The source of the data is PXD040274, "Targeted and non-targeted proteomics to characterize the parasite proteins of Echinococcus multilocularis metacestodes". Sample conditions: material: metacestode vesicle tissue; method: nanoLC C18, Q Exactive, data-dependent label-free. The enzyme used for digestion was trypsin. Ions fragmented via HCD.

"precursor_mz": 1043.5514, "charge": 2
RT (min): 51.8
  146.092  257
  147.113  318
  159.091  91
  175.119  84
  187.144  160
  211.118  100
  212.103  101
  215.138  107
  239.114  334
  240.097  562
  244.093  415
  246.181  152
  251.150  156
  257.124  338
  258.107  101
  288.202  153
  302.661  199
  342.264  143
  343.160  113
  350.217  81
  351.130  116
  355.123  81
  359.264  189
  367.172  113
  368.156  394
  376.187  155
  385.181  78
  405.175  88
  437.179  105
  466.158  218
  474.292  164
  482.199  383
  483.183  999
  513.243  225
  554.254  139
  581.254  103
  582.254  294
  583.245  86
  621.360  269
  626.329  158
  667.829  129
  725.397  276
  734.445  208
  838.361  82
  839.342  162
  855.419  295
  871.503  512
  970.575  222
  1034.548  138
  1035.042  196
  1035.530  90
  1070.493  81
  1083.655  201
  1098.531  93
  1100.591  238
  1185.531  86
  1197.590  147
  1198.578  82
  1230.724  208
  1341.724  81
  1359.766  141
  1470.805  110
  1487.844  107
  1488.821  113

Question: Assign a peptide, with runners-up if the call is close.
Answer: {"QQQDVQEFLVHLFDLVK": "high, 99%"}

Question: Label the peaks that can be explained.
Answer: 147.113 (y1) | 239.114 (b2-H2O) | 240.097 (b2-NH3) | 244.093 (internal QD) | 246.181 (y2) | 251.150 (internal HL) | 257.124 (b2) | 258.107 (internal QE) | 343.160 (internal QDV) | 350.217 (internal LVH) | 359.264 (y3) | 367.172 (b3-H2O) | 368.156 (b3-NH3) | 376.187 (internal LFD) | 385.181 (b3) | 405.175 (internal QEF) | 474.292 (y4) | 482.199 (b4-H2O) | 483.183 (b4-NH3) | 513.243 (internal HLFD) | 582.254 (b5-NH3) | 621.360 (y5) | 667.829 (b11-H2O 2+) | 734.445 (y6) | 838.361 (b7-H2O) | 855.419 (b14-H2O 2+) | 871.503 (y7) | 970.575 (y8) | 1034.548 (precursor-H2O 2+) | 1035.042 (precursor-NH3 2+) | 1083.655 (y9) | 1098.531 (b9-H2O) | 1197.590 (b10-H2O) | 1198.578 (b10-NH3) | 1230.724 (y10) | 1359.766 (y11) | 1470.805 (y12-NH3)

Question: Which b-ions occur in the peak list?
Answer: b2 and b3.

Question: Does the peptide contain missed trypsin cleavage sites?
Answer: No missed cleavages.

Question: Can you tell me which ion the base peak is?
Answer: The ion b4-NH3 gives the peak at m/z 483.183; it corresponds to the first 4 residues (QQQD), charge 1+ after loss of ammonia.

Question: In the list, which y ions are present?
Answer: y1, y2, y3, y4, y5, y6, y7, y8, y9, y10 and y11.